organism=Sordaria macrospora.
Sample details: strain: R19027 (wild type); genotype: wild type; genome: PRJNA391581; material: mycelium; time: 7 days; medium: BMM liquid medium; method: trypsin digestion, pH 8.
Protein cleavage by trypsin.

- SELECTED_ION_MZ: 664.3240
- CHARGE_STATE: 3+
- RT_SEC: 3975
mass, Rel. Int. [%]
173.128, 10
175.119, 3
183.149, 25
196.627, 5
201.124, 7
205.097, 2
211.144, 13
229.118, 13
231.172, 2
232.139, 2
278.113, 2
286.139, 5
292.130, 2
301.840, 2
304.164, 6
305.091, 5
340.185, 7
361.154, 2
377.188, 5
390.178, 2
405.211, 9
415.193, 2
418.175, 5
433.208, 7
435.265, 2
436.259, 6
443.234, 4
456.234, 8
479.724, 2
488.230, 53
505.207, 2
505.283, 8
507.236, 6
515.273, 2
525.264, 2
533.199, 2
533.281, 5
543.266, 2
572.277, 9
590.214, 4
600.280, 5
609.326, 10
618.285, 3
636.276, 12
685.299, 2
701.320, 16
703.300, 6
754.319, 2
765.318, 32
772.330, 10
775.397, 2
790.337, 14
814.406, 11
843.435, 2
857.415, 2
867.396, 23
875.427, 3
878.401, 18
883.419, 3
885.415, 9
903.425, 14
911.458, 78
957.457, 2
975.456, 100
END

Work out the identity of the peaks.
175.119 → y1
232.139 → y2
507.236 → y4
636.276 → y5
765.318 → y6
878.401 → y7
975.456 → y8
488.230 → y8++
201.124 → b2
361.154 → b3
505.207 → b5
618.285 → b6
790.337 → b8
903.425 → b9
443.234 → y4-CH4SO
572.277 → y5-CH4SO
701.320 → y6-CH4SO
814.406 → y7-CH4SO
911.458 → y8-CH4SO
957.457 → y8-H2O
456.234 → y8-CH4SO++
479.724 → y8-NH3++
600.280 → b6-H2O
772.330 → b8-H2O
885.415 → b9-H2O
173.128 → a2
875.427 → a9
183.149 → internal IP-CO
211.144 → internal IP
229.118 → internal LN[Deamidated]
286.139 → internal GLN[Deamidated]
305.091 → internal C[Carbamidomethyl]SG
340.185 → internal PLE
418.175 → internal C[Carbamidomethyl]SGL

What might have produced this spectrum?
TVC[Carbamidomethyl]SGLN[Deamidated]GLIPLEEM[Oxidation]QGR 95%

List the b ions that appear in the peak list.
b2, b3, b5, b6, b8 and b9.

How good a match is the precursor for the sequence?
Theory gives m/z 664.3239; the error is then +0.1 ppm.